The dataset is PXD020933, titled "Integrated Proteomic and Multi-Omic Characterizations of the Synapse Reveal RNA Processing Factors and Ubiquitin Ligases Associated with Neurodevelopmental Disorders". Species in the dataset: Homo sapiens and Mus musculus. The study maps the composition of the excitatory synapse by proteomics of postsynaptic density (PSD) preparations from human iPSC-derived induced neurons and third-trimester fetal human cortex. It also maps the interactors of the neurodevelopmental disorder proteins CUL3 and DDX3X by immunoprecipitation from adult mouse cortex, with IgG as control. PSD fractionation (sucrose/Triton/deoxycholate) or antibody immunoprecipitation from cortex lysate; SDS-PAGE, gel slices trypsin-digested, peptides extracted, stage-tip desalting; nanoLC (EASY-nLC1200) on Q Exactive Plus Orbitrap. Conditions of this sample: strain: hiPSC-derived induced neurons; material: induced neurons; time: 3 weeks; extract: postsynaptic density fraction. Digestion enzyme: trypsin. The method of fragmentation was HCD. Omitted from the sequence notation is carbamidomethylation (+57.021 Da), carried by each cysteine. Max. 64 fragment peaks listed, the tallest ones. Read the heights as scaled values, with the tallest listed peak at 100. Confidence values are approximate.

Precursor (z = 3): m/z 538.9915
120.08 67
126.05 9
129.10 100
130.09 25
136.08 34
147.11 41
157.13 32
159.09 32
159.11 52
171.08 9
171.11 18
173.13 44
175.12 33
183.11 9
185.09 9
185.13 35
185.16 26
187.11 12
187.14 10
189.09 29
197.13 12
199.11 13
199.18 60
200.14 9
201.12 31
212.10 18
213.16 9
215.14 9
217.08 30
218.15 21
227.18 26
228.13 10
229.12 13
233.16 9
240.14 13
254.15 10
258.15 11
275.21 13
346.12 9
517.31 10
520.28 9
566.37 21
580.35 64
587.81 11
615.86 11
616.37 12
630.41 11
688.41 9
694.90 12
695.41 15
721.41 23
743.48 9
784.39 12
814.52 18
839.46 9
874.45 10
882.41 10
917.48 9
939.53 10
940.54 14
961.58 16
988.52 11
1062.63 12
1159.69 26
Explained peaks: y1+ +K at 147.11, y2+ +K at 275.21, y6+ at 743.48, y7+ +A at 814.52, y8+ +F at 961.58, y9+ +T at 1062.63, y10+ +P at 1159.69, y10++ at 580.35, y11++ +A at 615.86, y13++ +AS at 694.90, b2+ +IL at 227.18, y1-H2O+ at 129.10, y1-NH3+ at 130.09, a2+ at 199.18, imm(F) at 120.08, y11++ isotope at 616.37
What it could be:
* ILASAPTFALNQLKK - firm
Mods: none
Intensity explained: 39%
Protein: Contactin-5 (CNTN5, O94779)
Protein's organism: Homo sapiens
Order not shown by the fragments: A3-S4, L10-L13